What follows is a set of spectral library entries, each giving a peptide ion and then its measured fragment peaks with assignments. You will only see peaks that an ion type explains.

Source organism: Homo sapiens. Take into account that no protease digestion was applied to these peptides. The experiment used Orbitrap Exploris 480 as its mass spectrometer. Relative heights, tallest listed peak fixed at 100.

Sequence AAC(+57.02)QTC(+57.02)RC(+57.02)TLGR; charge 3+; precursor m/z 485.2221
101.071:6 "immonium Q" | 115.087:31 "a(2)" | 133.043:24 "immonium C(cam)" | 143.082:16 "b(2)" | 175.120:3 "y(1)" | 289.098:3 "int. C(+57.02)Q" | 303.112:4 "b(3)" | 381.706:3 "y(6)(2+)" | 432.190:9 "int. C(+57.02)TLG" | 437.863:14 "y(10)(3+)" |
461.542:5 "y(11)(3+)" | 461.724:7 "y(7)(2+)" | 512.247:30 "y(8)(2+)" | 567.270:5 "y(9)-18(2+)" | 567.764:11 "y(9)-17(2+)" | 576.276:42 "y(9)(2+)" | 647.287:3 "y(10)-18(2+)" | 647.782:7 "y(10)-17(2+)" | 656.292:100 "y(10)(2+)" | 691.811:27 "y(11)(2+)"
Conf.: almost certain

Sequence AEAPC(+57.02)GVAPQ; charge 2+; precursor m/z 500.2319
101.071:3 "immonium Q" | 102.055:4 "immonium E" | 130.050:7 "y(1)-17" | 133.043:2 "immonium C(cam)" | 141.103:4 "int. AP-28" | 147.077:20 "y(1)" | 169.098:5 "int. AP" | 173.093:10 "a(2)" | 201.088:27 "b(2)" | 226.119:2 "y(2)-18" |
227.103:8 "y(2)-17" | 230.097:3 "int. PC(+57.02)-28" | 244.130:100 "y(2)" | 258.091:9 "int. PC(+57.02)" | 272.125:7 "b(3)" | 315.113:8 "int. PC(+57.02)G" | 315.167:20 "y(3)" | 317.129:2 "int. C(+57.02)GV" | 388.165:2 "int. C(+57.02)GVA" | 414.182:16 "int. PC(+57.02)GV" |
485.217:29 "int. PC(+57.02)GVA" | 582.267:2 "int. PC(+57.02)GVAP" | 586.227:3 "b(6)" | 614.257:2 "y(6)-17" | 657.302:4 "a(7)" | 667.293:2 "b(7)-18" | 685.298:12 "b(7)" | 728.341:13 "y(7)" | 756.336:14 "b(8)" | 799.386:2 "y(8)"
Conf.: almost certain

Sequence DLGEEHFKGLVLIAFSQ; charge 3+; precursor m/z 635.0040
101.071:10 "immonium Q" | 102.055:19 "immonium E" | 120.081:49 "immonium F" | 130.050:50 "y(1)-17" | 147.077:100 "y(1)" | 201.124:46 "a(2)" | 216.099:14 "y(2)-18" | 217.081:27 "y(2)-17" | 229.119:15 "b(2)" | 234.109:74 "y(2)" |
363.168:6 "y(3)-18" | 381.178:7 "y(3)" | 563.785:5 "b(10)(2+)" | 613.309:12 "b(11)(2+)" | 628.998:5 "precursor-18(3+)" | 669.857:28 "b(12)(2+)" | 681.289:5 "b(6)" | 726.399:18 "b(13)(2+)" | 761.923:22 "b(14)(2+)" | 828.353:6 "b(7)" |
829.440:5 "y(15)-17(2+)" | 1126.560:6 "b(10)" | 1225.611:6 "b(11)" | 1338.713:5 "b(12)"
Conf.: almost certain